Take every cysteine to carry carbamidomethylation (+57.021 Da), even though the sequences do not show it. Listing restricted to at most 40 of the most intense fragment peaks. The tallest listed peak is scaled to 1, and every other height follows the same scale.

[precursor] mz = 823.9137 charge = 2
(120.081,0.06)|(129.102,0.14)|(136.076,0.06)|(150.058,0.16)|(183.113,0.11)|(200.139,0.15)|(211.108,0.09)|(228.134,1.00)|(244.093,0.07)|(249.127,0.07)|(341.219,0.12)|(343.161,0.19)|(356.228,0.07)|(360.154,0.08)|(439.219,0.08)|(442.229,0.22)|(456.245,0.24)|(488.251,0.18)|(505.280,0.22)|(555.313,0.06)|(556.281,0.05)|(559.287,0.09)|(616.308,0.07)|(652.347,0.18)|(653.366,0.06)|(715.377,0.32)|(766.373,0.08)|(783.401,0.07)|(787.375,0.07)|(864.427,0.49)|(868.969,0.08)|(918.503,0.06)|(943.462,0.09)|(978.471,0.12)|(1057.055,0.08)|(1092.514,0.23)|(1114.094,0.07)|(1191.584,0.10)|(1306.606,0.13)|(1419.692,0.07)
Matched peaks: y1 +M = 150.058; y2 +V = 249.127; y5 +KAG = 505.280; y6 +F = 652.347; y8 +PD = 864.427; y9 +N = 978.471; y10 +N = 1092.514; y11 +V = 1191.584; y12 +D = 1306.606; y13 +L = 1419.692; b2 +IN = 228.134; b3 +L = 341.219; b4 +D = 456.245; b5 +V = 555.313; b7 +NN = 783.401; y5-NH3 = 488.251; b2-NH3 = 211.108; b4-NH3 = 439.219; b7-NH3 = 766.373; a2 = 200.139; internal NLD = 343.161; internal KAGV = 356.228; internal PDF = 360.154; internal NLDV = 442.229; internal PDFKA = 559.287; internal PDFKAG = 616.308; imm F = 120.081
Proposed peptide: INLDVNNPDFKAGVM
P(correct): 99%
Modified residues: none | Calculated monoisotopic mass: 1645.8134 Da | Share of listed intensity explained: 79% | Bond coverage: 10 of 14 | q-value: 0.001 | Observed mass: 1645.813 Da | Specificity: one end was not made by the enzyme

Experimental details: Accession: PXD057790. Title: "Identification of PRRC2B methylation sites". Sampled organism(s): Homo sapiens. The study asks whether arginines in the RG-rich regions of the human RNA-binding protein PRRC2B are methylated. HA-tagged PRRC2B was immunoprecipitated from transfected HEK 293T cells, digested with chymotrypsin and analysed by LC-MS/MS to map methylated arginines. Sample details: strain: HEK 293T; extract: chymotrypsin digest. Proteolysis was carried out with chymotrypsin. Tandem mass spectra were obtained on Q Exactive by means of HCD fragmentation.